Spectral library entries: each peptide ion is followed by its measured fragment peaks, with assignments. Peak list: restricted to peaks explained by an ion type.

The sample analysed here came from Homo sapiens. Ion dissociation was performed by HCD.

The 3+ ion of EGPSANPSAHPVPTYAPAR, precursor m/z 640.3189
- pk 110.072 31 "imm H"
- pk 136.076 10 "imm Y"
- pk 157.097 28 "PS-CO internal"
- pk 167.082 13 "PS-H2O internal"
- pk 169.061 5 "b2-H2O"
- pk 175.119 17 "y1"
- pk 185.092 13 "PS internal"
- pk 209.103 5 "AH internal"
- pk 256.130 5 "a3"
- pk 266.114 10 "b3-H2O"
- pk 343.208 5 "y3"
- pk 353.146 20 "b4-H2O"
- pk 370.173 17 "PSAN internal"
- pk 388.209 28 "y7²⁺"
- pk 393.189 21 "PSAH internal"
- pk 424.182 5 "b5-H2O"
- pk 554.799 4 "y10²⁺"
- pk 555.301 5 "y10²⁺ isotope"
- pk 577.311 10 "y5"
- pk 589.308 10 "PSAHPV internal"
- pk 633.837 4 "y12²⁺"
- pk 673.353 4 "y13-H2O²⁺"
- pk 678.357 5 "y6"
- pk 682.360 74 "y13²⁺"
- pk 739.382 27 "y14²⁺"
- pk 739.885 31 "y14²⁺ isotope"
- pk 774.900 13 "y15²⁺"
- pk 775.410 100 "y7"
- pk 818.416 20 "y16²⁺"
- pk 874.477 4 "y8"
- pk 971.532 96 "y9"
- pk 1108.592 11 "y10"
Assignment confidence: almost certain, 99%

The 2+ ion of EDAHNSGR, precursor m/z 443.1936
- pk 110.071 26 "imm H"
- pk 112.087 1 "imm R-NH3"
- pk 158.092 5 "y1-NH3"
- pk 175.119 7 "y1"
- pk 181.108 6 "AH-CO internal"
- pk 209.103 12 "AH internal"
- pk 215.114 1 "y2-NH3"
- pk 217.082 4 "a2"
- pk 227.066 9 "b2-H2O"
- pk 232.140 6 "y2"
- pk 245.076 12 "b2"
- pk 252.107 3 "HN internal"
- pk 276.635 2 "y5-H2O²⁺"
- pk 277.127 6 "y5-NH3²⁺"
- pk 285.640 61 "y5²⁺"
- pk 312.155 1 "y6-H2O²⁺"
- pk 312.645 4 "y6-NH3²⁺"
- pk 319.172 25 "y3"
- pk 321.159 50 "y6²⁺"
- pk 324.129 2 "DAH internal"
- pk 370.158 2 "y7-NH3²⁺"
- pk 378.672 19 "y7²⁺"
- pk 415.203 1 "y4-H2O"
- pk 416.186 12 "y4-NH3"
- pk 433.214 100 "y4"
- pk 434.185 96 "parent-H2O²⁺"
- pk 435.165 9 "b4-H2O"
- pk 453.171 5 "b4"
- pk 549.206 6 "b5-H2O"
- pk 553.246 2 "y5-NH3"
- pk 567.216 2 "b5"
- pk 570.273 29 "y5"
- pk 636.238 3 "b6-H2O"
- pk 641.310 17 "y6"
- pk 756.336 4 "y7"
Assignment confidence: almost certain, 99%

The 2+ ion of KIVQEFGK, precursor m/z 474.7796
- pk 120.081 9 "imm F"
- pk 129.102 100 "y1-H2O"
- pk 130.087 8 "y1-NH3"
- pk 147.113 10 "y1"
- pk 186.124 7 "y2-H2O"
- pk 204.135 12 "y2"
- pk 224.176 4 "b2-H2O"
- pk 225.160 6 "b2-NH3"
- pk 228.134 8 "VQ internal"
- pk 240.098 3 "QE-H2O internal"
- pk 242.186 3 "b2"
- pk 258.109 7 "QE internal"
- pk 313.259 2 "a3"
- pk 323.245 3 "b3-H2O"
- pk 341.255 2 "b3"
- pk 351.203 33 "y3"
- pk 357.177 11 "VQE internal"
- pk 405.174 5 "QEF internal"
- pk 452.288 2 "b4-NH3"
- pk 462.239 10 "y4-H2O"
- pk 466.266 5 "parent-NH3²⁺"
- pk 470.262 4 "IVQE internal"
- pk 480.246 16 "y4"
- pk 504.244 3 "VQEF internal"
- pk 581.330 3 "b5-NH3"
- pk 590.291 6 "y5-H2O"
- pk 591.279 13 "y5-NH3"
- pk 598.355 3 "b5"
- pk 608.306 8 "y5"
- pk 707.373 66 "y6"
- pk 820.457 30 "y7"
Assignment confidence: almost certain, 99%

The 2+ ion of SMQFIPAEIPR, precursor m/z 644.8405
- pk 101.071 33 "imm Q"
- pk 104.053 2 "imm M"
- pk 120.081 6 "imm F"
- pk 141.102 2 "PA-CO internal"
- pk 169.097 6 "PA internal"
- pk 175.118 7 "y1"
- pk 191.084 24 "a2"
- pk 219.079 14 "b2"
- pk 248.139 10 "QF-CO internal"
- pk 255.144 15 "y2-NH3"
- pk 260.106 4 "MQ internal"
- pk 272.171 16 "y2"
- pk 276.134 9 "QF internal"
- pk 298.139 22 "PAE internal"
- pk 329.126 2 "b3-H2O"
- pk 347.137 29 "b3"
- pk 368.226 2 "y3-NH3"
- pk 385.259 8 "y3"
- pk 389.216 2 "QFI internal"
- pk 411.223 8 "IPAE internal"
- pk 466.208 2 "a4"
- pk 494.205 6 "b4"
- pk 514.297 3 "y4"
- pk 585.334 3 "y5"
- pk 665.360 3 "y6-NH3"
- pk 682.387 100 "y6"
- pk 795.471 17 "y7"
- pk 942.538 23 "y8"
- pk 1070.596 4 "y9"
Assignment confidence: almost certain, 99%